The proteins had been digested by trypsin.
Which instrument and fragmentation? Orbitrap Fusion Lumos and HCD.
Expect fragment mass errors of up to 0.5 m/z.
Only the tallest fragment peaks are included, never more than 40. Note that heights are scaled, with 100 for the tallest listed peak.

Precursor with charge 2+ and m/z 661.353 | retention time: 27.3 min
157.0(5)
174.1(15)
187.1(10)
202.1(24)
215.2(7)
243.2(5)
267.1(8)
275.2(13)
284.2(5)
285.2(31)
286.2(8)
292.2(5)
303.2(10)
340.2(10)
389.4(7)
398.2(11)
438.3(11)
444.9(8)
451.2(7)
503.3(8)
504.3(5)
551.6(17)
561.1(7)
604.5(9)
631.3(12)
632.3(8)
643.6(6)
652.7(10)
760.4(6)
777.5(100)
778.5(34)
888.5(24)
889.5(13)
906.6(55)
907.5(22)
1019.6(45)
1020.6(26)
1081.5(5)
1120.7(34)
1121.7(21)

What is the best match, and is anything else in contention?
NSTIEPELYKK, very strong

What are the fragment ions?
174.1 a2
202.1 b2
275.2 a3 or y2
285.2 b3-H2O
303.2 b3
389.4 y6 2+
398.2 b4-H2O
438.3 y3
444.9 y7-H2O 2+
561.1 y9 2+
604.5 y10 2+
652.7 parent-H2O 2+
760.4 y6-NH3
777.5 y6
778.5 y6 isotope
888.5 y7-H2O
906.6 y7
907.5 y7 isotope
1019.6 y8
1020.6 y8 isotope
1120.7 y9
1121.7 y9 isotope

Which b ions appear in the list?
b2 and b3.

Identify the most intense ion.
The m/z 777.5 peak is y6, meaning the last 6 residues (PELYKK), charge 1+.